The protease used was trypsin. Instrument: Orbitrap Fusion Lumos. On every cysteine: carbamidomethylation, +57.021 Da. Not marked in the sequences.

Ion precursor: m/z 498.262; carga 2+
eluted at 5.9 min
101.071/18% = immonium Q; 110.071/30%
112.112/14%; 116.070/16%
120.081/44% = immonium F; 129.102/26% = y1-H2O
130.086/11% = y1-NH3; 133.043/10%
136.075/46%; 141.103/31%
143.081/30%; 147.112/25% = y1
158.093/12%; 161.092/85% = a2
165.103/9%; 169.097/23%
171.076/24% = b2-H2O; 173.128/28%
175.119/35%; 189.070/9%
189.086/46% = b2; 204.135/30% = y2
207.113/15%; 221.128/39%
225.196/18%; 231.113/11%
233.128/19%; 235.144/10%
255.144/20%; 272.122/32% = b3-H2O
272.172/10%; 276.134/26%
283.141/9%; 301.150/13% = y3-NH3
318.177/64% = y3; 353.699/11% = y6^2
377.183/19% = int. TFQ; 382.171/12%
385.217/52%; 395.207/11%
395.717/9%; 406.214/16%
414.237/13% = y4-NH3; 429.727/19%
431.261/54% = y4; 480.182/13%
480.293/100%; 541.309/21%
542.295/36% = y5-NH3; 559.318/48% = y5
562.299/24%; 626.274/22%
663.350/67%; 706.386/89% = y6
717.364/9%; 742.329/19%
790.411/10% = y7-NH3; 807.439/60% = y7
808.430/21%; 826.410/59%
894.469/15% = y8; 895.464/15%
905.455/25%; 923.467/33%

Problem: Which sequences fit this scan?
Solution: TSTFQINGK
Match confidence: near certain, 99%

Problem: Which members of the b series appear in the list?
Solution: b2.

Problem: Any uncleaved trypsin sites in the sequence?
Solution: Missed cleavages: none.

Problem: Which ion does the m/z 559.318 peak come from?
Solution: m/z 559.318 is due to y5, that is, the last 5 residues (QINGK), charge 1+.